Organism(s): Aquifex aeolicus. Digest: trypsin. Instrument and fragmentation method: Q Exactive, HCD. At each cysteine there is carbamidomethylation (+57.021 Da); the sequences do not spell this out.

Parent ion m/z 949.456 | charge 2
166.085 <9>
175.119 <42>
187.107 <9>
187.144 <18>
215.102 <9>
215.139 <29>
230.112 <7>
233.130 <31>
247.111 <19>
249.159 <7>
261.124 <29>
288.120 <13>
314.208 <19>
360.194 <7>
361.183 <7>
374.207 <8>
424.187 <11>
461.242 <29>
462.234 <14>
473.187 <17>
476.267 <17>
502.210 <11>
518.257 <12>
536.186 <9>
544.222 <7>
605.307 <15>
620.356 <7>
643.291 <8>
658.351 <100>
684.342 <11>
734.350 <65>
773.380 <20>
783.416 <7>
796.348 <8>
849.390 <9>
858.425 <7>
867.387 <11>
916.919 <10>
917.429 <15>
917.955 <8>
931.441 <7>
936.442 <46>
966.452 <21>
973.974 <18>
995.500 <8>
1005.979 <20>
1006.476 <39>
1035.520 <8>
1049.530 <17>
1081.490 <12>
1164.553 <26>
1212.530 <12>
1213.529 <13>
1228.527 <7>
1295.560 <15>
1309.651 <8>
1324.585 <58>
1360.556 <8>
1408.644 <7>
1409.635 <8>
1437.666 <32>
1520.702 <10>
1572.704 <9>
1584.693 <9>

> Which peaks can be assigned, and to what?
175.119,y1
361.183,y3
462.234,y4
658.351,y6
773.380,y7
936.442,y8
1049.530,y9
1164.553,y10
1324.585,y11
1437.666,y12
1584.693,y13
215.139,b2
314.208,b3
461.242,b4
849.390,b7
1520.702,y13-CH4SO
187.144,a2
247.111,int(VM(ox))
288.120,int(TGE)
360.194,int(LVM(ox))
536.186,int(M(ox)ICD)

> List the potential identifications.
TLVM(ox)ICDIYDPVTGER
Reliability: almost certain

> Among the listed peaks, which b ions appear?
b2, b3, b4 and b7.

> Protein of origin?
Glutamine synthetase (glnA, O66514), residues 88 to 103.

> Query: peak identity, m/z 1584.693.
m/z 1584.693 is labelled y13, which refers to the last 13 residues (MICDIYDPVTGER), charge 1+.

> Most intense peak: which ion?
m/z 658.351 = y6; the last 6 residues (PVTGER), charge 1+.